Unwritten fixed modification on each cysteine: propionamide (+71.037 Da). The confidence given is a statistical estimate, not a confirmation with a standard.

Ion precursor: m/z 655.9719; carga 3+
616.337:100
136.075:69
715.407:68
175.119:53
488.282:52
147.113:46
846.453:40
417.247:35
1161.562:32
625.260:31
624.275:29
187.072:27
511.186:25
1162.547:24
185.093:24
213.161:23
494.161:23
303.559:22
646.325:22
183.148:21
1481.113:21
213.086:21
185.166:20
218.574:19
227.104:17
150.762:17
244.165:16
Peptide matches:
  EGGGNNLYGEEMVQALER, 90%
Mods: none; Calculated monoisotopic mass: 1964.8898 Da; Precursor mass error: +2.1 ppm; Explained intensity: 63%; Cleavages seen: 8 of 17; Protein: Glutathione synthetase (GSS, Q5EAC2); Taxon: Bos taurus; Residues whose order the peaks leave open: E1-G2, G3-Y8, G9-E11, L16-E17
Fragment assignments: y1 at 175.119 | y3 at 417.247 | y4 at 488.282 | y5 at 616.337 | y6 at 715.407 | y7 at 846.453 | y10 at 1161.562 | b2 at 187.072 | b6-H2O at 511.186 | b7-H2O at 624.275 | b7-NH3 at 625.260 | immonium Y at 136.075

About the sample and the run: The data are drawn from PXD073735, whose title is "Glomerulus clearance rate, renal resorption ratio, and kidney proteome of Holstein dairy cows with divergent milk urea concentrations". The origin of the sample is Bos taurus. Conditions of this sample: strain: German Holstein; material: kidney cortex and medulla; medium: total mixed ration, 15% crude protein. The protease here was trypsin. The mass spectrometer was Q Exactive HF.